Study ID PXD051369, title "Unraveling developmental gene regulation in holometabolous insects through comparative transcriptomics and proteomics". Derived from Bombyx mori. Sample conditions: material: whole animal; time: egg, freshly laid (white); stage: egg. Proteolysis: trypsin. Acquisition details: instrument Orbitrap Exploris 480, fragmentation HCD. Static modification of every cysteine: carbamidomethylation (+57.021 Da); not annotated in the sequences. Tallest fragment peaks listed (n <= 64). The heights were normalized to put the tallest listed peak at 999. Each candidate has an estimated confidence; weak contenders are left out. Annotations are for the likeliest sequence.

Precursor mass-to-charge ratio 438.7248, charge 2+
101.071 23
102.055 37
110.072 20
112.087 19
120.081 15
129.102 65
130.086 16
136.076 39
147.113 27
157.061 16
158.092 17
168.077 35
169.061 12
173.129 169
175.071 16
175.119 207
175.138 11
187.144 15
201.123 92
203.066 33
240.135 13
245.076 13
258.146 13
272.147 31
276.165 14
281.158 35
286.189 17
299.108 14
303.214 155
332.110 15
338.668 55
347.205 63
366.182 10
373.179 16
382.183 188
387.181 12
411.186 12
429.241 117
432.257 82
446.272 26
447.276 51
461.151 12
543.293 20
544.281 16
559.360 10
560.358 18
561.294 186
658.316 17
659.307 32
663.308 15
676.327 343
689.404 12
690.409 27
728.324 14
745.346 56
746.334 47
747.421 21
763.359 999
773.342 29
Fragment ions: 175.119 (y1 +R); 303.214 (y2 +K); 432.257 (y3 +E); 561.294 (y4 +E); 676.327 (y5 +D); 338.668 (y5 2+); 763.359 (y6 +S); 382.183 (y6 2+); 201.123 (b2 +IS); 158.092 (y1-NH3); 286.189 (y2-NH3); 543.293 (y4-H2O); 272.147 (y4-H2O 2+); 658.316 (y5-H2O); 659.307 (y5-NH3); 745.346 (y6-H2O); 746.334 (y6-NH3); 373.179 (y6-H2O 2+); 173.129 (a2); 175.071 (int(SD-CO)); 203.066 (int(SD)); 240.135 (int(EK-H2O)); 245.076 (int(DE)); 258.146 (int(EK)); 332.110 (int(SDE)); 461.151 (int(SDEE)); 102.055 (E immonium); 112.087 (R-NH3 immonium)
What it could be:
1. ISDEEKR [99%]
PTMs: none
Elemental formula: C35H61N11O15
Monoisotopic mass: 875.4349 Da
Precursor error: +0.2 ppm
Share of listed intensity explained: 78%
Bonds covered: 6 of 6
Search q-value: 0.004
Precursor neutral mass: 875.435 Da
Termini: one end was not made by the enzyme
Order not shown by the fragments: none